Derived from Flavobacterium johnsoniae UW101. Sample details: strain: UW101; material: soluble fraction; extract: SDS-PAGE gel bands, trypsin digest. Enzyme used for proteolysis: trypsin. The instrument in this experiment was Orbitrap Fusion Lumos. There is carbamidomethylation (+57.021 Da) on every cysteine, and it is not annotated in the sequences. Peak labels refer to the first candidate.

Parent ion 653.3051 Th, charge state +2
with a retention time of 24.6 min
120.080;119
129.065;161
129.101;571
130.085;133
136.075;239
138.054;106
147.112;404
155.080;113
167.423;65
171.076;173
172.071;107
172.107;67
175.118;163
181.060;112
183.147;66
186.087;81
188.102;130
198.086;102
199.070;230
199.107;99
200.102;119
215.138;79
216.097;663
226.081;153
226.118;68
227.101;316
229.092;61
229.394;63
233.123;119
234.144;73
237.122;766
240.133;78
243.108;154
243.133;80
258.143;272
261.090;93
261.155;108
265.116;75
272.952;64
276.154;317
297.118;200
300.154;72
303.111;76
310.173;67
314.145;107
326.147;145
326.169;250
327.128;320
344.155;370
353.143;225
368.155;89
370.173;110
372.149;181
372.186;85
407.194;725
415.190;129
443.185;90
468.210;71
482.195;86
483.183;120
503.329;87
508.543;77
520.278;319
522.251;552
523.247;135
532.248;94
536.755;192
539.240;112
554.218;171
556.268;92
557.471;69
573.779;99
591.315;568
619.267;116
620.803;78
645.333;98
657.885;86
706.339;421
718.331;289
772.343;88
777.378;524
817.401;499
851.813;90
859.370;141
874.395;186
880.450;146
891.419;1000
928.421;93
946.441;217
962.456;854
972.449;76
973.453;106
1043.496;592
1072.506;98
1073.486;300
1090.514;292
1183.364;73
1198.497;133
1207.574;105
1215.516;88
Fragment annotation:
y1-18	129.101
y1-17	130.085
y1	147.112
int(QA-28)	172.107
int(AN)	186.087
a2	188.102
b2-18	198.086
b2-17	199.070
int(QA)	200.102
b2	216.097
int(NQ)	243.108
y2-18	258.143
int(ME)	261.090
y2	276.154
int(DAL)	300.154
int(NQA)	314.145
b3-18	326.147
b3-17	327.128
b3	344.155
int(ANAD)	372.149
y3	407.194
b4	415.190
y4	520.278
y10-18^2	536.755
y5	591.315
y6	706.339
y7	777.378
y8-17	874.395
y8	891.419
y9	962.456
y10-18	1072.506
y10-17	1073.486
y10	1090.514
Best hit: TNQANADALMEK
Match confidence: high
Mods: none
Formula: C52H88N16O21S
Theoretical neutral mass: 1304.6031 Da
Mass error: -5.7 ppm
Bond coverage: 10 of 11
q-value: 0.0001
Source protein: Tetratricopeptide TPR_2 repeat protein (Fjoh_2246, A5FHQ3)
Organism: Flavobacterium johnsoniae
Order not shown by the fragments: T1-N2